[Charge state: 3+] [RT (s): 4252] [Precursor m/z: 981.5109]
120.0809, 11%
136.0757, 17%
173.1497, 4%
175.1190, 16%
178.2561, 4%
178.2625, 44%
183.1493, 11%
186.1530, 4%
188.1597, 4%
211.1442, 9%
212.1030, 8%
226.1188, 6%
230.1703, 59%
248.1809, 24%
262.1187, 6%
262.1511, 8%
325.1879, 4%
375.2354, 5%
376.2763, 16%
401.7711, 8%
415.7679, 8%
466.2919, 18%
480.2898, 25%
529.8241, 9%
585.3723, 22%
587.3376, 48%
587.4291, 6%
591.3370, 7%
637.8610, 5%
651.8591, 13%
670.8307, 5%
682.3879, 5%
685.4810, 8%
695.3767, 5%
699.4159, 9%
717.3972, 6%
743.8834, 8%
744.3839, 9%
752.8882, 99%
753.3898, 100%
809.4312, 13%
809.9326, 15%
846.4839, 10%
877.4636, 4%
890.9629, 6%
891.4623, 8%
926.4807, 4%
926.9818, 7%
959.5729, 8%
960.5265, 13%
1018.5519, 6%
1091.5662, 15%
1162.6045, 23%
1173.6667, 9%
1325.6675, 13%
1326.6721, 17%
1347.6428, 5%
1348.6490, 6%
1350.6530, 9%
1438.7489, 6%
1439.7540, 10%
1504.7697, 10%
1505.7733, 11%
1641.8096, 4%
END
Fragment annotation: F immonium at 120.0809; Y immonium at 136.0757; y1 at 175.1190; PI-CO internal at 183.1493; PI internal at 211.1442; NP internal at 212.1030; whole tag at 230.1703; NF internal at 262.1187; y2 at 262.1511; NPI internal at 325.1879; y3 at 375.2354; b3++ at 415.7679; b4++ at 480.2898; b5++ at 529.8241; y5 at 585.3723; b6++ at 587.3376; b1 at 587.4291; b7++ at 651.8591; y6-NH3 at 682.3879; b8++ at 695.3767; y6 at 699.4159; b9-H2O++ at 743.8834; b9-H2O++ 13C at 744.3839; b9++ at 752.8882; b9++ 13C at 753.3898; b10++ at 809.4312; b10++ 13C at 809.9326; y7 at 846.4839; b11++ at 890.9629; b11++ 13C at 891.4623; b12++ at 926.4807; b12++ 13C at 926.9818; b4 at 959.5729; y8 at 960.5265; y9 at 1091.5662; y10 at 1162.6045; b6 at 1173.6667; y11 at 1325.6675; y11 13C at 1326.6721; y12 at 1438.7489; y12 13C at 1439.7540; b9 at 1504.7697; b9 13C at 1505.7733
Peptide call: (+229.16)-K(+229.16)GWEVDESDLYAMNFNPIISR
Match confidence: confident
Monoisotopic mass: 2941.5050 Da
Precursor error: +2.0 ppm
Cleavages seen: 18 of 20
Precursor neutral mass: 2941.511 Da

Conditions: The sample was prepared from Cricetulus griseus. Conditions of this sample: tmt channels: CHO-K1-IgG cells, CHL-YN-IgG cells, lung tissue (triplicates); fraction: 12. Proteins were subjected to digestion with trypsin. Instrument used: Orbitrap Fusion Lumos. Fragmentation used: HCD.